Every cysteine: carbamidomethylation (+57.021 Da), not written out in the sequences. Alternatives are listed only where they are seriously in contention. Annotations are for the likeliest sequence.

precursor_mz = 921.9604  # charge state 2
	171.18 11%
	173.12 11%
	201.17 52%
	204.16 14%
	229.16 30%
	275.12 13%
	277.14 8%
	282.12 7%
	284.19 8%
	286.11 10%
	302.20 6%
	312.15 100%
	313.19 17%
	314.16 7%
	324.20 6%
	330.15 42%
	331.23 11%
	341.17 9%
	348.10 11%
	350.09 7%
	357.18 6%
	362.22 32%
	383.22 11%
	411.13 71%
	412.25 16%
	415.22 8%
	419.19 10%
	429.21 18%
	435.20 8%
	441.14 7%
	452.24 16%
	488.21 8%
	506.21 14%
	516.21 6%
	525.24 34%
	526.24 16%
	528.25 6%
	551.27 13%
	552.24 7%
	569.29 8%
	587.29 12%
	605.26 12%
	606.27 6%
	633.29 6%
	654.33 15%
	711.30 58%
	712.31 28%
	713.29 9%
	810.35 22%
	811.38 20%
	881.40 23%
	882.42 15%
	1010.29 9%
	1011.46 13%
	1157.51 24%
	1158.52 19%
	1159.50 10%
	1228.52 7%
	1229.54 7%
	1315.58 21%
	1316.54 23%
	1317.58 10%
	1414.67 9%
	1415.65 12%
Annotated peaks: 204.16 -> y2 +GK, 275.12 -> y3 +A, 362.22 -> y4 +S, 525.24 -> y5 +Y, 654.33 -> y6 +E, 711.30 -> y7 +G, 810.35 -> y8 +V, 881.40 -> y9 +A, 441.14 -> y9^2, 506.21 -> y10^2 +E, 1157.51 -> y11 +F, 1228.52 -> y12 +A, 1315.58 -> y13 +S, 1414.67 -> y14 +V, 229.16 -> b2 +DL, 330.15 -> b3 +T, 429.21 -> b4 +V, 528.25 -> b5 +V, 312.15 -> b3-H2O, 411.13 -> b4-H2O, 201.17 -> a2, 302.20 -> a3, 587.29 -> a6, 412.25 -> b4-H2O 13C, 526.24 -> y5 13C, 712.31 -> y7 13C, 882.42 -> y9 13C, 1158.52 -> y11 13C, 1229.54 -> y12 13C
Proposed sequence: DLTVVSAFEAVGEYSAGK [confident]
Modifications: none
Molecular formula: C82H127N19O29
Theoretical neutral mass: 1841.9047 Da
Source protein: Dihydroxy-acid dehydratase (ilvD, Q11AD1)
Protein positions: 158-175
Organism: Trichodesmium erythraeum
Precursor neutral mass: 1841.906 Da
Residues the ladder does not order: D1-L2, G17-K18

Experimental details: Source species: Trichodesmium erythraeum IMS101. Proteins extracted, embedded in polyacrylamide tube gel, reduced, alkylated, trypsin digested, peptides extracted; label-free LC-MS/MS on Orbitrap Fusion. Conditions of this sample: strain: IMS101. Protein cleavage by trypsin. MS instrument: Orbitrap Fusion. MS2 resolution: low (0.5 m/z tolerance).